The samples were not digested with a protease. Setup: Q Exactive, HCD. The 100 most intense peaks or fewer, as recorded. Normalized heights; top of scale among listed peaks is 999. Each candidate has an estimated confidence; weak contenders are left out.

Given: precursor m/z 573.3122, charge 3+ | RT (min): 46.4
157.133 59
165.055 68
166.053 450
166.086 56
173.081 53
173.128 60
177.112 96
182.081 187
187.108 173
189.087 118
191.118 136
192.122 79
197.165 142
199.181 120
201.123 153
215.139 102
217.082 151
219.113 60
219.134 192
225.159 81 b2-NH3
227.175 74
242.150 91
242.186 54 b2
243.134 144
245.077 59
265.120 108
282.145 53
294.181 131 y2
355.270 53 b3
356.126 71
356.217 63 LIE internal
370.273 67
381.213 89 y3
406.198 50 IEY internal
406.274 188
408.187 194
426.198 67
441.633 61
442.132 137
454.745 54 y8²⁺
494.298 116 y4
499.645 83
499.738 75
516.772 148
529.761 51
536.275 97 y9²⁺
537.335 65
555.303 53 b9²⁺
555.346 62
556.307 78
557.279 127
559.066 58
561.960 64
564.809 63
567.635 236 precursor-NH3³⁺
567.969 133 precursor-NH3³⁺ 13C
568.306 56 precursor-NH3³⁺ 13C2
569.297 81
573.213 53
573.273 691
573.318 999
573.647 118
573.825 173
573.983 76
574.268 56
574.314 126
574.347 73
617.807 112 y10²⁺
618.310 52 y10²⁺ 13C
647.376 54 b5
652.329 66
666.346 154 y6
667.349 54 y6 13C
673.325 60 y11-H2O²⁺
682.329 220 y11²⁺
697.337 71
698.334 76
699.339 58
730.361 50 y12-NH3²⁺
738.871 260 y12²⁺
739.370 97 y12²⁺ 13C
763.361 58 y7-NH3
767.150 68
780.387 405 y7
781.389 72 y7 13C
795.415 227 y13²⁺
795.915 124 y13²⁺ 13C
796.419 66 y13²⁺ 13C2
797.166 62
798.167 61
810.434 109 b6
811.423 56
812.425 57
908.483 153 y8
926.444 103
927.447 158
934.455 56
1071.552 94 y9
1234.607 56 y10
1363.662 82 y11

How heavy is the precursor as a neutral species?
The value is 1716.915 Da, the product of (m/z − 1.00728) and 3.

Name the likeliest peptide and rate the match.
KLIEYYKNGDLSFK
P(correct): 0.99
Runners-up: none close

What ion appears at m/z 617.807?
The signal at m/z 617.807 corresponds to y10²⁺, namely the last 10 residues (YYKNGDLSFK), charge 2+.

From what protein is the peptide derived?
Glucosamine-6-phosphate deaminase 1 (GNPDA1, P46926), residues 51 to 64.

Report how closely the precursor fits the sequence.
theoretical_mz=573.3102; error=+3.5 ppm.

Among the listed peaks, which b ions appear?
b2, b3, b5, b6 and b9.